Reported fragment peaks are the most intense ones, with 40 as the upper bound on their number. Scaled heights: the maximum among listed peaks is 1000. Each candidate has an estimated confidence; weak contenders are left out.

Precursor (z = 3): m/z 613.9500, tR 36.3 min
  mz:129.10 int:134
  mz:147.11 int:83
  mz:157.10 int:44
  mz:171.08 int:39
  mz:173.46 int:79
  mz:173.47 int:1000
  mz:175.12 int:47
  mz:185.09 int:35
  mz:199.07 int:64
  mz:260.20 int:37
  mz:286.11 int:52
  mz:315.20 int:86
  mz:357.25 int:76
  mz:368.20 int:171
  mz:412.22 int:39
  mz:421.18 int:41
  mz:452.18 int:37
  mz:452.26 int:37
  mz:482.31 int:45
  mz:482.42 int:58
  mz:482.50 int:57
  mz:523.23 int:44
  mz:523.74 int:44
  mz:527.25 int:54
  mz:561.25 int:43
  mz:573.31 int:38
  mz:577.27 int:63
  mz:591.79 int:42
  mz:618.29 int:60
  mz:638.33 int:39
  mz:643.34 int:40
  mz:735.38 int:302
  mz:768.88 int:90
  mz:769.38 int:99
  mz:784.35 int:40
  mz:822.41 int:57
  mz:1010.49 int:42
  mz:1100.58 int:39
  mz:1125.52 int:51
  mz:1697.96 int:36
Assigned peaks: 735.38 -> y7; 368.20 -> y7++; 129.10 -> y1-H2O; 769.38 -> y15++ 13C; 768.88 -> y15++; 315.20 -> y3; 147.11 -> y1; 199.07 -> b2-H2O; 618.29 -> y12-H2O++; 822.41 -> y8; 286.11 -> b3-H2O; 1125.52 -> y11; 1010.49 -> y10; 638.33 -> y6; 452.26 -> y4
Proposed sequence: ESSPSVQDSTSPGEHPAK
Confidence: 99%
Modifications: none
Formula: C75H118N22O32
Precursor error: -0.0 ppm
Share of listed intensity explained: 39%
Cleavages seen: 9 of 17
Protein match: Rho GTPase-activating protein 31 (ARHGAP31, Q2M1Z3)
Observed mass: 1838.828 Da
Order not fixed by the main ion series: E1-S3, P4-Q7, S9-T10, G13-E14, P16-A17

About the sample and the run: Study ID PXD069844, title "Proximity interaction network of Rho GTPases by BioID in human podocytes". The specimen is from Homo sapiens. Sample details: material: immortalized podocytes, streptavidin pulldown; treatment: BioID bait Cdc42; genotype: wild type. Digestion of the proteins employed trypsin. Instrument = Orbitrap Fusion.